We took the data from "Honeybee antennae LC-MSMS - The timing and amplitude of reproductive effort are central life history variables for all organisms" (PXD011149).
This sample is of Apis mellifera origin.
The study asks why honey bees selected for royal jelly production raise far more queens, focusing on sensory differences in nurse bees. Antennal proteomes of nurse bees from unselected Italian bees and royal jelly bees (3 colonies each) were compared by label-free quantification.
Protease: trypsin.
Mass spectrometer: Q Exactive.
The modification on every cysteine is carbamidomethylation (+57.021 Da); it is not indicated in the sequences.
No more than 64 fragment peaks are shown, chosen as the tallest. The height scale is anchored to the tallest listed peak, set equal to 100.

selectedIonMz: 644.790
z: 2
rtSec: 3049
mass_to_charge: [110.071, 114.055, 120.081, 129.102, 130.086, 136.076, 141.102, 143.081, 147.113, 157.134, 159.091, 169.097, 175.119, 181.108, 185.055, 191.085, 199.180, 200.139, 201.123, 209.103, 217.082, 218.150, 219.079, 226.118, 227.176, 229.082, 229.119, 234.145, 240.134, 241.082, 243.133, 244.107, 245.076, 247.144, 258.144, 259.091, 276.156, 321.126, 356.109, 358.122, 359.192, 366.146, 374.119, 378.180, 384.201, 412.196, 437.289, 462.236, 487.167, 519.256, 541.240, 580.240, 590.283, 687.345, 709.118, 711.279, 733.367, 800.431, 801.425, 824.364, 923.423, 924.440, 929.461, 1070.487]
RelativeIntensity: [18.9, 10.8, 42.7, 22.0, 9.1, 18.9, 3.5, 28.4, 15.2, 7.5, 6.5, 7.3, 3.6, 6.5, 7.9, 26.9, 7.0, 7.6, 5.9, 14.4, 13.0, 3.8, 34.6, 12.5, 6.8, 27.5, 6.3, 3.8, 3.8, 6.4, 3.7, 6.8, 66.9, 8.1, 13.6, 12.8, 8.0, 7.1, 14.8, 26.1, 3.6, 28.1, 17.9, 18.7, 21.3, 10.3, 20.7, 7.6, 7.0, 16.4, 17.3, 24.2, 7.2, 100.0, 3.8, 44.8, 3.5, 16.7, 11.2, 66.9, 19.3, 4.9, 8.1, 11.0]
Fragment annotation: {"y1 +K": 147.113, "y2 +A": 218.150, "y3 +C": 378.180, "y5 +SD": 580.240, "y6 +M": 711.279, "y7 +L": 824.364, "y8 +V": 923.423, "y9 +F": 1070.487, "b2 +SM": 219.079, "b3 +F": 366.146, "y1-H2O": 129.102, "y1-NH3": 130.086, "y2-H2O": 200.139, "y2-NH3": 201.123, "a2": 191.085, "imm(F)": 120.081}
Plausible peptides:
#1 SMFVLMSDCAK | 99%
PTMs: only the fixed ones; Calculated monoisotopic mass: 1287.5662 Da; Explained intensity: 36%; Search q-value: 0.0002; Species: Apis mellifera; Observed mass: 1287.565 Da; Order taken from the database: S1-M2, S7-D8